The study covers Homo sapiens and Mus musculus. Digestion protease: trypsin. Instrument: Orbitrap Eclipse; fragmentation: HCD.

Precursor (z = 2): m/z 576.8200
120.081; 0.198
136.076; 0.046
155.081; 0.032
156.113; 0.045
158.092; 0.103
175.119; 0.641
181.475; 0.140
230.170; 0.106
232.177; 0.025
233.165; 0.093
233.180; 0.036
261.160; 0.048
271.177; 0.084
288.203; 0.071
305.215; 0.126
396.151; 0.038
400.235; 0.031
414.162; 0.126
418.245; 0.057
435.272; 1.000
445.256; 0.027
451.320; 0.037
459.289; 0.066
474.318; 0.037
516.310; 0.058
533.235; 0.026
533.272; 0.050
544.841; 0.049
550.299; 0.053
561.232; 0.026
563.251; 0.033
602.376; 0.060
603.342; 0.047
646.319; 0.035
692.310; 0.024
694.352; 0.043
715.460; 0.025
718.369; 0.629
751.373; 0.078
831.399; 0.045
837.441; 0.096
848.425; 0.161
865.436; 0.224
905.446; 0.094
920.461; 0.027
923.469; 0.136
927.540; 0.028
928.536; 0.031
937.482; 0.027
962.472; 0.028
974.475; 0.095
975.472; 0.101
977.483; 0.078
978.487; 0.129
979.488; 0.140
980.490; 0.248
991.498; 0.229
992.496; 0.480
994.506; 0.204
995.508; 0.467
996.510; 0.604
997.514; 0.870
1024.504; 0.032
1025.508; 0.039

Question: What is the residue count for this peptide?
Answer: It has 8 residues.

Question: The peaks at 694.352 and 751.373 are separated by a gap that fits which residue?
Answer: Delta = 57.021; match: glycine (G) (residue mass 57.021).

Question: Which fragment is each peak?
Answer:
- 435.272: y3
- 175.119: y1
- 718.369: b5
- 865.436: b6
- 120.081: imm(F)
- 305.215: cleaved tag
- 158.092: y1-NH3
- 837.441: a6
- 271.177: y2-NH3
- 751.373: y7
- 288.203: y2
- 459.289: b2
- 516.310: b3
- 418.245: y3-NH3
- 550.299: y4
- 533.272: y4-NH3
- 603.342: b4
- 694.352: y6

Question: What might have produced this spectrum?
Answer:
  [+304.2071]-PGGSDFLR (0.99)

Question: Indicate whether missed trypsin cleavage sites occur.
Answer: Count: 0.

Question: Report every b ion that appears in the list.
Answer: b2, b3, b4, b5 and b6.